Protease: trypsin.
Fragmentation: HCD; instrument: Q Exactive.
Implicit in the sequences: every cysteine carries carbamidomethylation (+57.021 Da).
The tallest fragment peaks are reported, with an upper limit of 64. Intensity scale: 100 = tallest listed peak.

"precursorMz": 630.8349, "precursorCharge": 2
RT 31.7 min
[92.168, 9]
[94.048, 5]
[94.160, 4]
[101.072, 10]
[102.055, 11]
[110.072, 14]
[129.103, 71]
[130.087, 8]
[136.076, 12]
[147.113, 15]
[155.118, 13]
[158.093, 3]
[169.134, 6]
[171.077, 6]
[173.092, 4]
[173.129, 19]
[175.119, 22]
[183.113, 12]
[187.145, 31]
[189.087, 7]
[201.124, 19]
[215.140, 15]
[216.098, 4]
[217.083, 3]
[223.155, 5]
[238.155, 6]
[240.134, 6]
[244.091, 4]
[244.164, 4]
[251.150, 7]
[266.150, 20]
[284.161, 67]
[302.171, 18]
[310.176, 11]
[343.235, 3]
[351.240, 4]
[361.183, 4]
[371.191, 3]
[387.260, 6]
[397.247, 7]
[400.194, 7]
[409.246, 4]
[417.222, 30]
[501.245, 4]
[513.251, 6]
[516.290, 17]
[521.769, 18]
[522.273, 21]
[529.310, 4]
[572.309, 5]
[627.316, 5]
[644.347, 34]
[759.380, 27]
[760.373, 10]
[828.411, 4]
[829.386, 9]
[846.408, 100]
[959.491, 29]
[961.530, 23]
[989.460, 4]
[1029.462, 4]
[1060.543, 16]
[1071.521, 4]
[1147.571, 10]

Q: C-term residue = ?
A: Arginine (R)

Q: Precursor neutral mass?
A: The calculation (m/z − 1.00728) × 2 returns 1259.655 Da.

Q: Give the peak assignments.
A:
175.12,y1 +R
417.22,y3 +NQ
516.29,y4 +V
644.35,y5 +Q
759.38,y6 +D
846.41,y7 +S
959.49,y8 +L
1060.54,y9 +T
1147.57,y10 +S
201.12,b2 +LS
302.17,b3 +T
158.09,y1-NH3
400.19,y3-NH3
627.32,y5-NH3
829.39,y7-NH3
521.77,y9-H2O^2+
183.11,b2-H2O
284.16,b3-H2O
397.25,b4-H2O
173.13,a2
171.08,int(ST-H2O)
187.15,int(TL-CO)
189.09,int(ST)
215.14,int(TL)
216.10,int(DQ-CO)
244.09,int(DQ)
101.07,imm(Q)
522.27,y9-H2O^2+ M+1

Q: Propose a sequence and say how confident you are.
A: LSTLSDQVNQR
ID confidence: secure

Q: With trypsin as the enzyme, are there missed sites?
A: No.